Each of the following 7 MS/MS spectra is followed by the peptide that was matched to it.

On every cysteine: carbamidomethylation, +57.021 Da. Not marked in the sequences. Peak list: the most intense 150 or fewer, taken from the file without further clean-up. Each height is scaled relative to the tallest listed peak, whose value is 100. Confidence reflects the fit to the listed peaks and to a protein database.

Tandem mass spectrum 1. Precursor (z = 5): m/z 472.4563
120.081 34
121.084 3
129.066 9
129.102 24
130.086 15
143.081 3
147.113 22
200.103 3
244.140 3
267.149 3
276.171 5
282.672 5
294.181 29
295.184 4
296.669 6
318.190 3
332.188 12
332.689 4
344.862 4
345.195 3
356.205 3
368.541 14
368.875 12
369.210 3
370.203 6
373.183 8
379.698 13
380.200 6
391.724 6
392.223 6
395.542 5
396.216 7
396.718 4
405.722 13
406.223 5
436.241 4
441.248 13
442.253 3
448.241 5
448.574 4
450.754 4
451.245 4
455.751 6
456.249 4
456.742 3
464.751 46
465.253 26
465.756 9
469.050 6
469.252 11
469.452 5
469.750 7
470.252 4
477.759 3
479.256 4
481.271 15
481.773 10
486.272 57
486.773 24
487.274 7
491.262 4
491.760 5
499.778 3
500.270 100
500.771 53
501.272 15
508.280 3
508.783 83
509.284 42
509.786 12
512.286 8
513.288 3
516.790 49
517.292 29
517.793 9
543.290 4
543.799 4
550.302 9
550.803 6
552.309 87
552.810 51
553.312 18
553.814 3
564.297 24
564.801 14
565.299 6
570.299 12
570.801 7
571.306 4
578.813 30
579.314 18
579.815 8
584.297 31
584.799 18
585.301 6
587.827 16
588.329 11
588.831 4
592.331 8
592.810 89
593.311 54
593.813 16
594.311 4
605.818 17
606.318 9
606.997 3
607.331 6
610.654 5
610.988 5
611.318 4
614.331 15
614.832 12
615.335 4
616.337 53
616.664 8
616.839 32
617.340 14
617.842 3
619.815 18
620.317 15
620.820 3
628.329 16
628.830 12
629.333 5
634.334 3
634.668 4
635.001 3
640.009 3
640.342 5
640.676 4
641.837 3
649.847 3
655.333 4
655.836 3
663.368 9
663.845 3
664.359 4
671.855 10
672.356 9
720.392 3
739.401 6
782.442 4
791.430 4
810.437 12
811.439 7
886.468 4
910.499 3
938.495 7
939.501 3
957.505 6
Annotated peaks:
* 120.081 = F immonium
* 121.084 = F immonium M+1
* 129.066 = GA internal
* 129.102 = y1-H2O
* 130.086 = y1-NH3
* 143.081 = AA internal
* 147.113 = y1
* 200.103 = AQ internal
* 244.140 = b2
* 276.171 = y2-H2O
* 294.181 = y2
* 295.184 = y2 M+1
* 344.862 = y9^3
* 345.195 = y9^3 M+1
* 368.541 = y10^3
* 368.875 = y10^3 M+1
* 369.210 = y10^3 M+2
* 373.183 = b3
* 379.698 = b6^2
* 380.200 = b6^2 M+1
* 395.542 = b11^3
* 436.241 = b7^2
* 441.248 = y3
* 442.253 = y3 M+1
* 455.751 = b8-H2O^2
* 456.249 = b8-H2O^2 M+1
* 464.751 = b8^2
* 465.253 = b8^2 M+1
* 465.756 = b8^2 M+2
* 469.050 = precursor-NH3^5
* 469.252 = precursor-NH3^5 M+1
* 469.452 = precursor-NH3^5 M+2
* 481.271 = y8^2
* 481.773 = y8^2 M+1
* 491.262 = b9-H2O^2
* 491.760 = b9-NH3^2
* 500.270 = b9^2
* 500.771 = b9^2 M+1
* 501.272 = b9^2 M+2
* 508.280 = y9-NH3^2
* 512.286 = y4
* 513.288 = y4 M+1
* 516.790 = y9^2
* 517.292 = y9^2 M+1
* 517.793 = y9^2 M+2
* 543.799 = y10-NH3^2
* 552.309 = y10^2
* 552.810 = y10^2 M+1
* 553.312 = y10^2 M+2
* 553.814 = y10^2 M+3
* 564.297 = b10^2
* 564.801 = b10^2 M+1
* 565.299 = b10^2 M+2
* 584.297 = b11-NH3^2
* 584.799 = b11-NH3^2 M+1
* 585.301 = b11-NH3^2 M+2
* 587.827 = y11^2
* 588.329 = y11^2 M+1
* 588.831 = y11^2 M+2
* 592.810 = b11^2
* 593.311 = b11^2 M+1
* 593.813 = b11^2 M+2
* 594.311 = b11^2 M+3
* 616.337 = y12^2
* 616.839 = y12^2 M+1
* 617.340 = y12^2 M+2
* 617.842 = y12^2 M+3
* 619.815 = b12-NH3^2
* 620.317 = b12-NH3^2 M+1
* 620.820 = b12-NH3^2 M+2
* 628.329 = b12^2
* 628.830 = b12^2 M+1
* 629.333 = b12^2 M+2
* 640.009 = b19^3
* 640.342 = b19^3 M+1
* 640.676 = b19^3 M+2
* 655.333 = b13-NH3^2
* 655.836 = b13-NH3^2 M+1
* 663.845 = b13^2
* 671.855 = y13-NH3^2
* 672.356 = y13-NH3^2 M+1
Ranked matches:
  RSETQRLGAQGAAAVRGHAFFK | 0.99
Modifications: none | Elemental formula: C102H164N36O29 | Error: -0.6 ppm | Explained intensity: 68%

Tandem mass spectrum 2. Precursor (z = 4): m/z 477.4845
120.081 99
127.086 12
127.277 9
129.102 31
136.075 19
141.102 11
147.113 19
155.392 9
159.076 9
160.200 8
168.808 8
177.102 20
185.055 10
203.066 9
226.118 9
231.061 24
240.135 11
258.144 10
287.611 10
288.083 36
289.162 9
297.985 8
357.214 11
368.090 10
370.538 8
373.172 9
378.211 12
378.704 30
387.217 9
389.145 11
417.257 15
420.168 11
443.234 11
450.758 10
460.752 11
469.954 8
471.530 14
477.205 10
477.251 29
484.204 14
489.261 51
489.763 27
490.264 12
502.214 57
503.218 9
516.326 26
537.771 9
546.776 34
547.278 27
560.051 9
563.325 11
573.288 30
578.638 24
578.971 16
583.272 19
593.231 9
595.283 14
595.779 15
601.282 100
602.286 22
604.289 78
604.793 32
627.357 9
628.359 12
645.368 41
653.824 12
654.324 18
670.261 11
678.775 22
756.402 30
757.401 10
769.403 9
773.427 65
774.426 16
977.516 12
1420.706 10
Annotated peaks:
* 120.081 = F immonium
* 129.102 = y1-H2O
* 147.113 = y1
* 203.066 = DD-CO internal
* 231.061 = DD internal
* 240.135 = b2-H2O
* 258.144 = b2
* 288.083 = DDG internal
* 373.172 = b3
* 378.211 = y6-H2O^2
* 378.704 = y6-NH3^2
* 387.217 = y6^2
* 417.257 = y3
* 460.752 = y7^2
* 484.204 = b4-H2O
* 489.261 = y8^2
* 489.763 = y8^2 M+1
* 490.264 = y8^2 M+2
* 502.214 = b4
* 503.218 = b4 M+1
* 516.326 = y4
* 537.771 = y9-H2O^2
* 546.776 = y9^2
* 547.278 = y9^2 M+1
* 573.288 = a5
* 583.272 = b5-H2O
* 595.283 = y10-H2O^2
* 595.779 = y10-NH3^2
* 601.282 = b5
* 602.286 = b5 M+1
* 604.289 = y10^2
* 604.793 = y10^2 M+1
* 627.357 = y5-H2O
* 645.368 = y5
* 653.824 = y11^2
* 654.324 = y11^2 M+1
* 756.402 = y6-NH3
* 757.401 = y6-NH3 M+1
* 773.427 = y6
* 774.426 = y6 M+1
* 977.516 = y8
Ranked matches:
  KEDEVVDDGFQEVRNK | 0.99
Modifications: none | Elemental formula: C80H127N23O31 | Error: +1.1 ppm | Explained intensity: 73%

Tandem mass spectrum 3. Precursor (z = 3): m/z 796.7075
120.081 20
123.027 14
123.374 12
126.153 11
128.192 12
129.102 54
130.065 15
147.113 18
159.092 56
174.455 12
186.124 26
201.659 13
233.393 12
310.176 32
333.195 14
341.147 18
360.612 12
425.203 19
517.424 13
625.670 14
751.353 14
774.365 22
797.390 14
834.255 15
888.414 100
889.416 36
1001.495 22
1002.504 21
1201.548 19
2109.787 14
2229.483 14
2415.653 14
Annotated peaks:
* 120.081 = F immonium
* 129.102 = y1-H2O
* 147.113 = y1
* 159.092 = W immonium
* 186.124 = GK internal
* 310.176 = y2
* 333.195 = b3
* 341.147 = PNE internal
* 425.203 = y3
* 774.365 = y6
* 888.414 = b8
* 889.416 = b8 M+1
* 1001.495 = y8
* 1002.504 = y8 M+1
* 1201.548 = b11
Ranked matches:
  FGKPNENTPSEWLNSYVDYK | 0.90
Modifications: none | Elemental formula: C109H154N26O35 | Error: -2.6 ppm | Explained intensity: 68%

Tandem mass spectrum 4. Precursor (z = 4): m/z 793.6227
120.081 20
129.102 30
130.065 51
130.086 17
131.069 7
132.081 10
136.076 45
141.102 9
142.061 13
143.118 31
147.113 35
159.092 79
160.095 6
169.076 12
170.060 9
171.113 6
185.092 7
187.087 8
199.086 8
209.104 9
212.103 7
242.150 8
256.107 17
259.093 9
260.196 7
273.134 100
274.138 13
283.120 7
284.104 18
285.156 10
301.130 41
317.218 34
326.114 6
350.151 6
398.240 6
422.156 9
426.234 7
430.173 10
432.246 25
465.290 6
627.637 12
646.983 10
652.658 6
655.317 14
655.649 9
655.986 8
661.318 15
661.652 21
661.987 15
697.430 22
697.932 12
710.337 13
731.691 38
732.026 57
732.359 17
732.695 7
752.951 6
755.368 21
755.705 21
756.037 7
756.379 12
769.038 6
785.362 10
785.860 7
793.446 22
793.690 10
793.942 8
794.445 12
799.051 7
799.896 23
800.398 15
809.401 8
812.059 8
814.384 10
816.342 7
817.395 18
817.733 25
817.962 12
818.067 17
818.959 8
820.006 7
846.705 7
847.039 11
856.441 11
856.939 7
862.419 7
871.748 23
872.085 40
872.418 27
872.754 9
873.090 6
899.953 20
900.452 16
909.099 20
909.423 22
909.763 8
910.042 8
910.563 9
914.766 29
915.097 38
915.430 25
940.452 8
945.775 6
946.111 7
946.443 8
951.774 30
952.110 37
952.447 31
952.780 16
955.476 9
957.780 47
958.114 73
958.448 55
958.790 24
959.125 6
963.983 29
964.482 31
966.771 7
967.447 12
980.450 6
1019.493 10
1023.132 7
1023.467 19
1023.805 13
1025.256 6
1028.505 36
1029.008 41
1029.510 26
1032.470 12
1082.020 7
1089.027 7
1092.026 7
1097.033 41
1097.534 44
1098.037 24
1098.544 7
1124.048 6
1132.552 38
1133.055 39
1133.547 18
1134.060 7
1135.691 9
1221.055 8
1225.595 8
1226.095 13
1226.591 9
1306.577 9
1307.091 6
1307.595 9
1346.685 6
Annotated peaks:
* 129.102 = y1-H2O
* 130.086 = y1-NH3
* 136.076 = Y immonium
* 143.118 = GL-CO internal
* 147.113 = y1
* 159.092 = W immonium
* 160.095 = W immonium M+1
* 171.113 = GL internal
* 209.104 = AH internal
* 259.093 = EE internal
* 260.196 = y2
* 273.134 = a2
* 274.138 = a2 M+1
* 283.120 = b2-H2O
* 284.104 = b2-NH3
* 301.130 = b2
* 317.218 = y3
* 350.151 = YW internal
* 422.156 = EEY internal
* 430.173 = b3
* 432.246 = y4
* 710.337 = y6
* 731.691 = y20^3
* 732.026 = y20^3 M+1
* 732.359 = y20^3 M+2
* 732.695 = y20^3 M+3
* 755.368 = y21^3
* 755.705 = y21^3 M+1
* 756.037 = y21^3 M+2
* 799.896 = y15^2
* 800.398 = y15^2 M+1
* 809.401 = y7
* 817.395 = y22^3
* 817.733 = y22^3 M+1
* 818.067 = y22^3 M+2
* 856.441 = y16^2
* 856.939 = y16^2 M+1
* 871.748 = y23^3
* 872.085 = y23^3 M+1
* 872.418 = y23^3 M+2
* 872.754 = y23^3 M+3
* 899.953 = y17^2
* 900.452 = y17^2 M+1
* 914.766 = y24^3
* 915.097 = y24^3 M+1
* 915.430 = y24^3 M+2
* 940.452 = y8
* 955.476 = y18-NH3^2
* 957.780 = y25^3
* 958.114 = y25^3 M+1
* 958.448 = y25^3 M+2
* 958.790 = y25^3 M+3
* 963.983 = y18^2
* 964.482 = y18^2 M+1
* 1019.493 = y19-H2O^2
* 1023.467 = b17^2
* 1028.505 = y19^2
* 1029.008 = y19^2 M+1
* 1029.510 = y19^2 M+2
* 1097.033 = y20^2
* 1097.534 = y20^2 M+1
* 1098.037 = y20^2 M+2
* 1098.544 = y20^2 M+3
* 1124.048 = y21-NH3^2
* 1132.552 = y21^2
* 1133.055 = y21^2 M+1
* 1133.547 = y21^2 M+2
* 1225.595 = y22^2
* 1226.095 = y22^2 M+1
* 1226.591 = y22^2 M+2
Ranked matches:
  NWEEYWAHEQSISSARASVMVYDDGLK | 0.90
Modifications: none | Elemental formula: C140H203N37O46S | Error: +6.7 ppm | Explained intensity: 66%

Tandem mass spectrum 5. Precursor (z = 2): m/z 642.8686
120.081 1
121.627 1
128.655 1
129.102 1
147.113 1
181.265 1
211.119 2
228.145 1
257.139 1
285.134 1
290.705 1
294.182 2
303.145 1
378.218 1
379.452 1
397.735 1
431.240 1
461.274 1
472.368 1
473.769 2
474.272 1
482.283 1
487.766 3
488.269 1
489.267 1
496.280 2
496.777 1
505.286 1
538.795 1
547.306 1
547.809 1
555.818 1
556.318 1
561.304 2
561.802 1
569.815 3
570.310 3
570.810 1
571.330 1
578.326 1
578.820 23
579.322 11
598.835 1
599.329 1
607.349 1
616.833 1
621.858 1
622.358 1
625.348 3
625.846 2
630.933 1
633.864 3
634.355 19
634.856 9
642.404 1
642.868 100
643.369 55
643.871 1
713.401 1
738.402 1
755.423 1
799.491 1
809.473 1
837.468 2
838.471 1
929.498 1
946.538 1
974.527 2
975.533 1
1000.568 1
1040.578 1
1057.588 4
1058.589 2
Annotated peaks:
* 120.081 = F immonium
* 129.102 = y1-H2O
* 147.113 = y1
* 211.119 = b2-NH3
* 228.145 = b2
* 257.139 = HF-CO internal
* 285.134 = HF internal
* 294.182 = y2
* 378.218 = b7^2
* 431.240 = y3
* 487.766 = b9-NH3^2
* 488.269 = b9-NH3^2 M+1
* 496.280 = b9^2
* 496.777 = b9^2 M+1
* 561.304 = b10-NH3^2
* 561.802 = b10-NH3^2 M+1
* 569.815 = b10^2
* 571.330 = a6
* 598.835 = y10-NH3^2
* 599.329 = b6
* 607.349 = y10^2
* 633.864 = precursor-H2O^2
* 634.355 = precursor-NH3^2
* 634.856 = precursor-NH3^2 M+1
* 642.868 = precursor^2
* 643.369 = precursor^2 M+1
* 643.871 = precursor^2 M+2
* 738.402 = b7-NH3
* 755.423 = b7
* 799.491 = y6
* 837.468 = b8-NH3
* 838.471 = b8-NH3 M+1
* 974.527 = b9-NH3
* 975.533 = b9-NH3 M+1
* 1000.568 = y8
* 1057.588 = y9
* 1058.589 = y9 M+1
Ranked matches:
  ARGSNLRVHFK | 0.99
Modifications: none | Elemental formula: C56H93N21O14 | Error: +1.2 ppm | Explained intensity: 78%

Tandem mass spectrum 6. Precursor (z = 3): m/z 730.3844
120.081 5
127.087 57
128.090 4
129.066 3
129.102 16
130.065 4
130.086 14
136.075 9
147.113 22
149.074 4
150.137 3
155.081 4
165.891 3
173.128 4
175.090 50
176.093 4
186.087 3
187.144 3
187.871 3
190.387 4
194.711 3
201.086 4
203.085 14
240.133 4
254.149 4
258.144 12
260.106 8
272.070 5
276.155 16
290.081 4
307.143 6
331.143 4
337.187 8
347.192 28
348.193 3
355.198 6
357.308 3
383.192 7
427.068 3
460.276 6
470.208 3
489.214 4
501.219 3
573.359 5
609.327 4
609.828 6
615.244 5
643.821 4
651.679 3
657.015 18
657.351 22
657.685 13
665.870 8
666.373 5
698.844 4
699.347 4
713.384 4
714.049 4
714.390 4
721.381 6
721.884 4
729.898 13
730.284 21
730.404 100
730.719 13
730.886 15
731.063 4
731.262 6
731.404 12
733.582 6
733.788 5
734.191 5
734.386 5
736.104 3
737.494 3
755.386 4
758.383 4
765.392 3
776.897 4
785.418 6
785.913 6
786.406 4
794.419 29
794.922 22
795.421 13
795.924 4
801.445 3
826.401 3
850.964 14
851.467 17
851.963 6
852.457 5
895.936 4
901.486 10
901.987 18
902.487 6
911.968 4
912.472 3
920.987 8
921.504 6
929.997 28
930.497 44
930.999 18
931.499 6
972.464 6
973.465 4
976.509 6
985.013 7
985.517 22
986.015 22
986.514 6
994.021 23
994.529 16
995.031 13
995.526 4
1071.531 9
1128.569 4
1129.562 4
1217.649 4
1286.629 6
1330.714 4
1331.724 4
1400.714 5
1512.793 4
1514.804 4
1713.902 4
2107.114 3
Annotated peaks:
* 129.102 = y1-H2O
* 130.086 = y1-NH3
* 147.113 = y1
* 175.090 = a2
* 176.093 = a2 M+1
* 186.087 = QG internal
* 201.086 = AE internal
* 203.085 = b2
* 258.144 = y2-H2O
* 260.106 = MQ internal
* 276.155 = y2
* 331.143 = b3
* 347.192 = y3
* 348.193 = y3 M+1
* 460.276 = y4
* 489.214 = b5
* 573.359 = y5
* 609.327 = y11^2
* 643.821 = b12^2
* 665.870 = y12^2
* 666.373 = y12^2 M+1
* 721.381 = y13-NH3^2
* 721.884 = y13-NH3^2 M+1
* 785.418 = y14-H2O^2
* 785.913 = y14-NH3^2
* 794.419 = y14^2
* 794.922 = y14^2 M+1
* 795.421 = y14^2 M+2
* 795.924 = y14^2 M+3
* 850.964 = y15^2
* 851.467 = y15^2 M+1
* 851.963 = y15^2 M+2
* 852.457 = y15^2 M+3
* 901.486 = y16^2
* 901.987 = y16^2 M+1
* 902.487 = y16^2 M+2
* 920.987 = y17-H2O^2
* 929.997 = y17^2
* 930.497 = y17^2 M+1
* 930.999 = y17^2 M+2
* 931.499 = y17^2 M+3
* 985.013 = y18-H2O^2
* 985.517 = y18-NH3^2
* 986.015 = y18-NH3^2 M+1
* 986.514 = y18-NH3^2 M+2
* 994.021 = y18^2
* 994.529 = y18^2 M+1
* 995.031 = y18^2 M+2
* 995.526 = y18^2 M+3
* 1217.649 = y11
Ranked matches:
  AMQGTIEQLSARNSELIAEK | 0.90
Modifications: none | Elemental formula: C91H157N27O33S | Error: +7.1 ppm | Explained intensity: 52%

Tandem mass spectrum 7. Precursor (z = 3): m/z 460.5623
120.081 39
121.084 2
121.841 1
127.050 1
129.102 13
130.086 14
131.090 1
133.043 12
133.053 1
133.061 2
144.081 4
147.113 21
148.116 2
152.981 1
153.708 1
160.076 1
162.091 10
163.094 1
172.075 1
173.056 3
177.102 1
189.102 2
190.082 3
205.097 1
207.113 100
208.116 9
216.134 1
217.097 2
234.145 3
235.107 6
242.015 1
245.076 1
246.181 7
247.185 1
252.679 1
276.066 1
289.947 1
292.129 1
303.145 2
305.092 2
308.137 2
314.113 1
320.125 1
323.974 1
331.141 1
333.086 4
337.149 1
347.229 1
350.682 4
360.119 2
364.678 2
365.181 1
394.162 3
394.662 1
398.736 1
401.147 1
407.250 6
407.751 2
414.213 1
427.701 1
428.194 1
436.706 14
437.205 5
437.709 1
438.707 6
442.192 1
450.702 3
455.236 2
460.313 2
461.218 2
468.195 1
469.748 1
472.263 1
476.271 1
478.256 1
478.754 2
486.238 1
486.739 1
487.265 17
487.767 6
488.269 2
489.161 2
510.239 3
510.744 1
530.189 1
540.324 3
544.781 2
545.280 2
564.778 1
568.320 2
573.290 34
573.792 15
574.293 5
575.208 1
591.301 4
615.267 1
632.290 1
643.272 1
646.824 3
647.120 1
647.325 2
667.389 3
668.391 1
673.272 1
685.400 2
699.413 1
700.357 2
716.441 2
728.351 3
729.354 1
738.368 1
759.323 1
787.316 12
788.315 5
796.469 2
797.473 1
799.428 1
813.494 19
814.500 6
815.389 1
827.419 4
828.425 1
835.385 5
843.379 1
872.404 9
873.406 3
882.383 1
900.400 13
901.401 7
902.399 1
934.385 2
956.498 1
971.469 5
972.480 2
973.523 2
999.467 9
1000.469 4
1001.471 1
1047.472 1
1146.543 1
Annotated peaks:
* 120.081 = F immonium
* 121.084 = F immonium M+1
* 129.102 = y1-H2O
* 130.086 = y1-NH3
* 131.090 = y1-NH3 M+1
* 133.043 = C(cam) immonium
* 147.113 = y1
* 148.116 = y1 M+1
* 173.056 = GD internal
* 177.102 = FG-CO internal
* 205.097 = FG internal
* 207.113 = a2
* 208.116 = a2 M+1
* 217.097 = b2-H2O
* 235.107 = b2
* 246.181 = y2
* 247.185 = y2 M+1
* 276.066 = DC internal
* 292.129 = b3
* 320.125 = FGD internal
* 333.086 = GDC internal
* 398.736 = y7-NH3^2
* 407.250 = y7^2
* 407.751 = y7^2 M+1
* 455.236 = PSRN internal
* 478.256 = y8-H2O^2
* 478.754 = y8-NH3^2
* 487.265 = y8^2
* 487.767 = y8^2 M+1
* 488.269 = y8^2 M+2
* 544.781 = y9^2
* 545.280 = y9^2 M+1
* 564.778 = y10-NH3^2
* 568.320 = PSRNI internal
* 573.290 = y10^2
* 573.792 = y10^2 M+1
* 574.293 = y10^2 M+2
* 646.824 = y11^2
* 647.325 = y11^2 M+1
* 667.389 = PSRNIV internal
* 668.391 = PSRNIV internal M+1
* 699.413 = y6-NH3
* 716.441 = y6
* 796.469 = y7-NH3
* 797.473 = y7-NH3 M+1
* 813.494 = y7
* 814.500 = y7 M+1
* 956.498 = y8-NH3
* 973.523 = y8
Ranked matches:
  SFGDCPSRNIVK | 0.99
Modifications: only the fixed ones | Elemental formula: C58H94N18O19S | Error: -0.9 ppm | Explained intensity: 63%

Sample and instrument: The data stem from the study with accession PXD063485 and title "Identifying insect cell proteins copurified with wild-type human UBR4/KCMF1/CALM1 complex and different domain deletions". Species of origin: Trichoplusia ni. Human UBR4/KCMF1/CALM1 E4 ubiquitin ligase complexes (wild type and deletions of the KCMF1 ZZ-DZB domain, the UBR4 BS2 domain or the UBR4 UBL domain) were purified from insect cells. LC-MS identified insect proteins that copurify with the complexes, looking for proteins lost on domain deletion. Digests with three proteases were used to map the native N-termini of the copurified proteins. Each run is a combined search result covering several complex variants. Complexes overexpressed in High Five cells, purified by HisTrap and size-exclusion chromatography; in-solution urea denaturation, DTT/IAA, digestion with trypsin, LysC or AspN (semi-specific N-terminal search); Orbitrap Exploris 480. Recorded for this sample: strain: High Five cells; material: purified recombinant human UBR4/KCMF1/CALM1 complex with copurified insect proteins; extract: HisTrap affinity and size-exclusion purification. Protease used: trypsin. Fragmentation: HCD; instrument: Orbitrap Exploris 480.